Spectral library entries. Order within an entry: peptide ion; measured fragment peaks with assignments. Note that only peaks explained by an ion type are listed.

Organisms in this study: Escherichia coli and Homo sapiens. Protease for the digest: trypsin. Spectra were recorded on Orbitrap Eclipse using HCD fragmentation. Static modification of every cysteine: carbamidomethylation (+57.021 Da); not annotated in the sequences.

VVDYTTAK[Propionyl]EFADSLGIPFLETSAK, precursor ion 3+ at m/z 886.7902
120.080	198	immonium F
129.102	65	y_1-H2O
136.075	90	immonium Y
147.112	53	y_1
159.076	42	int SA
171.149	113	a_2
187.071	49	int AD
199.144	94	b_2
201.123	53	y_2-NH3
217.134	58	int PF-CO
245.128	71	int PF
314.171	120	b_3
316.150	37	int DSL
357.213	36	int TAK[Propionyl]
358.212	69	int IPF
385.207	44	int AK[Propionyl]E
387.187	41	int ADSL
406.229	85	y_4
446.742	195	y_8(2+)
487.256	63	int PFLE
503.283	42	y_9(2+)
535.272	73	y_5
578.283	40	b_5
648.356	68	y_6
750.366	48	b_7
795.422	60	y_7
892.476	999	y_8
934.486	69	b_8
1005.560	69	y_9
1062.581	454	y_10
1157.650	115	y_11-H2O
1175.667	57	y_11
1210.595	41	b_10
1262.689	61	y_12
1377.723	72	y_13
Match confidence: very likely